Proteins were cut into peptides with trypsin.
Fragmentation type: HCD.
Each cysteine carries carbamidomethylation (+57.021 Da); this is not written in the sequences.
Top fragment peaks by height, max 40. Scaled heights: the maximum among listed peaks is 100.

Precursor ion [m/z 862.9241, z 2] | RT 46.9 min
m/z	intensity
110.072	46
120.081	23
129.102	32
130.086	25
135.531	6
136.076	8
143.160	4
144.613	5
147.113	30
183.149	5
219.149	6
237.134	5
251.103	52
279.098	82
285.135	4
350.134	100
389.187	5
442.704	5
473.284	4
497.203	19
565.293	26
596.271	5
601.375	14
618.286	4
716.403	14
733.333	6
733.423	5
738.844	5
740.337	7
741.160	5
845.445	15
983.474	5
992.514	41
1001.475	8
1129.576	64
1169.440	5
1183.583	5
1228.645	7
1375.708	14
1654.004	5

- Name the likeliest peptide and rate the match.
  DYAFVHFEDRGAAVK
Chance of being right: 0.99

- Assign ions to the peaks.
    110.07 H immonium
  120.08 F immonium
  129.10 y1-H2O
  130.09 y1-NH3
  136.08 Y immonium
  147.11 y1
  237.13 int. VH
  251.10 a2
  279.10 b2
  285.14 int. HF
  350.13 b3
  497.20 b4
  565.29 y10²⁺
  596.27 b5
  601.38 y6
  716.40 y7
  733.33 b6
  740.34 b13²⁺
  845.45 y8
  992.51 y9
  1129.58 y10
  1228.65 y11
  1375.71 y12

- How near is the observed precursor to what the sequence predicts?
  A theoretical m/z of 862.9232 puts the error at +1.1 ppm.

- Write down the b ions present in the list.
  b2, b3, b4, b5, b6 and b13.